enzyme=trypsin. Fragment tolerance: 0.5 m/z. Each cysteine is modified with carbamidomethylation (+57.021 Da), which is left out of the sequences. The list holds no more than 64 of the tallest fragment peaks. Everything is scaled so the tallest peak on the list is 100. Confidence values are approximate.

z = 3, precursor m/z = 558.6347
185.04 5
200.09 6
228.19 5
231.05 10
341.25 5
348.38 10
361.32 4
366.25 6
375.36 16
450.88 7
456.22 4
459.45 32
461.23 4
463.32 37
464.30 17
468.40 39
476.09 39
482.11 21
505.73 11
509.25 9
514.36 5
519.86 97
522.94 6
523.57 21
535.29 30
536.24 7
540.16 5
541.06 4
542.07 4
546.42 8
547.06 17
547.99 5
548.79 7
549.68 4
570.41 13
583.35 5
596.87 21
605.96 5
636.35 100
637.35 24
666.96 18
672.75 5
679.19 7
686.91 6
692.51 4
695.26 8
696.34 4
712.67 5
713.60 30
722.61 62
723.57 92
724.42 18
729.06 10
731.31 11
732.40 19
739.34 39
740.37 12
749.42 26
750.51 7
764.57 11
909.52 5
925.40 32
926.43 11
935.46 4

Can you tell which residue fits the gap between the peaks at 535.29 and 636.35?
Here the gap is 101.06, a match for threonine (T) with its residue mass of 101.05.

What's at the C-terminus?
K (lysine).

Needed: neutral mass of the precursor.
First m/z − 1.00728, then × 3: 1672.882 Da.

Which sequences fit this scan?
1) DDPKPSVWLTAFVAK, probability 99%

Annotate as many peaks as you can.
| m/z | ion |
|---|---|
| 464.30 | y4 |
| 535.29 | y5 |
| 636.35 | y6 |
| 749.42 | y7 |
| 375.36 | y7^2 |
| 935.46 | y8 |
| 468.40 | y8^2 |
| 722.61 | y13^2 |
| 482.11 | y13^3 |
| 231.05 | b2 |
| 456.22 | b4 |
| 739.34 | b7 |
| 925.40 | b8 |
| 463.32 | b8^2 |
| 519.86 | b9^2 |
| 570.41 | b10^2 |
| 605.96 | b11^2 |
| 729.06 | b13^2 |
| 764.57 | b14^2 |
| 200.09 | y2-H2O |
| 732.40 | y7-NH3 |
| 366.25 | y7-H2O^2 |
| 596.87 | b11-H2O^2 |
| 509.25 | y9-NH3^2 or y9-H2O^2 |
| 637.35 | y6 M+1 |
| 740.37 | b7 M+1 |
| 750.51 | y7 M+1 |
| 926.43 | b8 M+1 |

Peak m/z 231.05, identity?
The signal at m/z 231.05 is annotated b2: the first 2 residues (DD), charge 1+.

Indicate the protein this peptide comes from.
CD109 antigen (CGI_10023706, K1QTV1), residues 1471 to 1485; it is shared, with other genes numbering 1.

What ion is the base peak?
Identity of m/z 636.35: y6 - the last 6 residues (TAFVAK), charge 1+.

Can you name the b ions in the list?
b2, b4, b7, b8, b9, b10, b11, b13 and b14.